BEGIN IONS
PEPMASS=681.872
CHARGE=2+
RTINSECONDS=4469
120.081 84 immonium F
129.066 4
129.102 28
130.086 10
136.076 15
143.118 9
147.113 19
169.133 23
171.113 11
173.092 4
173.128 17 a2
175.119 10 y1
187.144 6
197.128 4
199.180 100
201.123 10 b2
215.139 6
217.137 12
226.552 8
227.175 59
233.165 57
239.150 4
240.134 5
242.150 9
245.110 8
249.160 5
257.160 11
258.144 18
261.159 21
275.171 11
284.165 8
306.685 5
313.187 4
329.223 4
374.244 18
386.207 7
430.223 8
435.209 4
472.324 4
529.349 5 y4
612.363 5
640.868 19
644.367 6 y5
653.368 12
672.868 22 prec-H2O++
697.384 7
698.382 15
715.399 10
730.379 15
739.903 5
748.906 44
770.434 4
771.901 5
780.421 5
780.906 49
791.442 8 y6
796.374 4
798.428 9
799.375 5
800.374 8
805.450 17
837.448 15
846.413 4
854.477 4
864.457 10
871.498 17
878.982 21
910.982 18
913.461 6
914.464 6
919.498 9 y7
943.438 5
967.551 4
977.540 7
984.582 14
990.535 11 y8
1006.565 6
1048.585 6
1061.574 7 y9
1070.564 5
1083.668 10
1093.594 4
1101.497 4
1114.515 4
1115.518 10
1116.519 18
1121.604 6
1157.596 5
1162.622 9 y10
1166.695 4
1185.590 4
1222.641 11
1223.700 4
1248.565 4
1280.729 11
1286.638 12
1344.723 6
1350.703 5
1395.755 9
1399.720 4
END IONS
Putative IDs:
1) SITAAQFDLLQR (90%)
PTMs: none; Explained intensity: 16%; Backbone bonds with an ion: 8 of 11; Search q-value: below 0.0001; From protein: Transcriptional regulator (Ferpe_0781, H9UBK5); Protein positions: 43-54; Species: Fervidobacterium pennivorans; Observed mass: 1361.729 Da; Peptide ends: one end was not made by the enzyme

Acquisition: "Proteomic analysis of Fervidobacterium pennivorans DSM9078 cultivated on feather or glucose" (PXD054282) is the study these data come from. The sample is from Fervidobacterium pennivorans DSM 9078. The sample: strain: DSM 9078; genome: CP003260. The digestion used trypsin. These spectra were measured on Orbitrap Exploris 480.